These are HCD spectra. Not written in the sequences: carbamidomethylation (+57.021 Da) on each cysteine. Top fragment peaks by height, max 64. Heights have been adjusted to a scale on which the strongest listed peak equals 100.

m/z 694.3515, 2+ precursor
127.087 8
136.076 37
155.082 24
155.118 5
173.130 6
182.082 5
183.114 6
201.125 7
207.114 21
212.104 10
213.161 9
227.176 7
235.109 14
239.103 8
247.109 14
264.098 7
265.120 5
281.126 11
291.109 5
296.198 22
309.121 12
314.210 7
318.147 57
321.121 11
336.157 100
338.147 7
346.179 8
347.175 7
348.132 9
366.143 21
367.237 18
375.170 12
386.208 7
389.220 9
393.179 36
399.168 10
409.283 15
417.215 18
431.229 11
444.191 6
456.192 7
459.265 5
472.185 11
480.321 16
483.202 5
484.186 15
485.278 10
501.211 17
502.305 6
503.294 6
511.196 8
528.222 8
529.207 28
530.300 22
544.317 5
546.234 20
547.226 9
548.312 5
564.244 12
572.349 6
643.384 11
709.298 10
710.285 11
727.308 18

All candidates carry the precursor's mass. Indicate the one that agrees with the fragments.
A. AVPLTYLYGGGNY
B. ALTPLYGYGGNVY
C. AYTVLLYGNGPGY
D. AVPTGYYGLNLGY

Selected: C, AYTVLLYGNGPGY.

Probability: 0.95
Peaks accounted for:
182.082: y1 +Y
239.103: y2 +G
393.179: y4 +GP
564.244: y6 +GN
727.308: y7 +Y
235.109: b2 +AY
336.157: b3 +T
548.312: b5 +VL
375.170: y4-18
710.285: y7-17
318.147: b3-18
417.215: b4-18
530.300: b5-18
643.384: b6-18
207.114: a2
127.087: int GP-28
155.082: int GP
173.130: int TV-28
183.114: int TV-18
201.125: int TV
212.104: int GPG
213.161: int VL
227.176: int LL
247.109: int YT-18
265.120: int YT
296.198: int TVL-18
314.210: int TVL
136.076: imm. Y